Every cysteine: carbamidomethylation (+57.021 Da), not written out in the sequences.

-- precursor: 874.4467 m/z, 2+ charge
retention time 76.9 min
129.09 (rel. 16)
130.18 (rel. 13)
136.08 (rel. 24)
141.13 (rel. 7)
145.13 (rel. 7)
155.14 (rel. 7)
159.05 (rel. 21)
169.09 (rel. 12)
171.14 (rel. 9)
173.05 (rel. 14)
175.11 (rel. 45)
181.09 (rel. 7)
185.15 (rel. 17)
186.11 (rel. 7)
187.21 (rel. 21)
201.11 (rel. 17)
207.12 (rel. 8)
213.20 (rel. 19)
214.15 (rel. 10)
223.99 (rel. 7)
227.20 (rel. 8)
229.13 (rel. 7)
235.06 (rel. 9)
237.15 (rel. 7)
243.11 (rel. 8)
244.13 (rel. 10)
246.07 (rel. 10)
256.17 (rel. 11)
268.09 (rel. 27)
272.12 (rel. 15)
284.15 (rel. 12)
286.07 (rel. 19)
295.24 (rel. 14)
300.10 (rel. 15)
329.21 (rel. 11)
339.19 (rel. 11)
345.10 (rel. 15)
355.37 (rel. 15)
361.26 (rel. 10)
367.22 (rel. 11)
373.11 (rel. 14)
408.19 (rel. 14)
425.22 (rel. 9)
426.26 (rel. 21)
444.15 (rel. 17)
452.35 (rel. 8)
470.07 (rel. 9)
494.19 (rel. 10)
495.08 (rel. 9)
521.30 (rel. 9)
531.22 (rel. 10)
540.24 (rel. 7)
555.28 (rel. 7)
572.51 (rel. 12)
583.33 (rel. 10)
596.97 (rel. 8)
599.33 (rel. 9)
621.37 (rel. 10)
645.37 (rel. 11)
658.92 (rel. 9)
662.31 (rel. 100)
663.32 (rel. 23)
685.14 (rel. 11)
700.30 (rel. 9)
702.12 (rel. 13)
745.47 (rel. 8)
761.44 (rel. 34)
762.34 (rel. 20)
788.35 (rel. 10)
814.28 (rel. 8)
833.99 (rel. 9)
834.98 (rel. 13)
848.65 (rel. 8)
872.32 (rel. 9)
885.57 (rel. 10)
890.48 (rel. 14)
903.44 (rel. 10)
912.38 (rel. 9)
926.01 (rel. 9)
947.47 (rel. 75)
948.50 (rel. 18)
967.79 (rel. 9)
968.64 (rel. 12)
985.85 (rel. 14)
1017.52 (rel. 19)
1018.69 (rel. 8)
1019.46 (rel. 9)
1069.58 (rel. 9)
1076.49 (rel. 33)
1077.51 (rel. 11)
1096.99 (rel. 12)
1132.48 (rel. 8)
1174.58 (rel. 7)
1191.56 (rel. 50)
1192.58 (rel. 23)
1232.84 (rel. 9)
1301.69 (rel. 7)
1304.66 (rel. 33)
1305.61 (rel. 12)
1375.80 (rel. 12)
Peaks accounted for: 145.13 [a2]; 155.14 [b2-H2O]; 173.05 [b2]; 175.11 [y1]; 256.17 [y2-H2O]; 268.09 [b3-H2O]; 286.07 [b3]; 345.10 [a4]; 373.11 [b4]; 426.26 [b5-H2O]; 444.15 [b5]; 540.24 [b6-NH3]; 662.31 [y6]; 663.32 [y6 isotope]; 761.44 [y7]; 762.34 [y7 isotope]; 788.35 [y15^2+]; 890.48 [y8]; 947.47 [y9]; 948.50 [y9 isotope]; 1076.49 [y10]; 1077.51 [y10 isotope]; 1174.58 [y11-NH3]; 1191.56 [y11]; 1192.58 [y11 isotope]; 1304.66 [y12]; 1305.61 [y12 isotope]; 1375.80 [y13]
Ranking:
1) ATLSALDEGEVPSGFVR, very strong, 99%
Modifications: none | Monoisotopic mass: 1746.8788 Da | Mass error: +0.0 ppm | Intensity explained: 46% | Protein: Carbonic anhydrase (cynT, A0R566) | Residues: 112-128 | Protein's organism: Mycolicibacterium smegmatis | Precursor neutral mass: 1746.879 Da | Residues whose order the peaks leave open: A1-T2, P12-V16

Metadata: The biological material was derived from Mycolicibacterium smegmatis. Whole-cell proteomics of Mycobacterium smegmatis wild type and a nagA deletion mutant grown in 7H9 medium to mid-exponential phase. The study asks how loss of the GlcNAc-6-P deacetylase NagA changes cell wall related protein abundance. The enzyme used for digestion was trypsin. The peptides were measured on Orbitrap Fusion. Fragment m/z values are accurate only to about 0.5.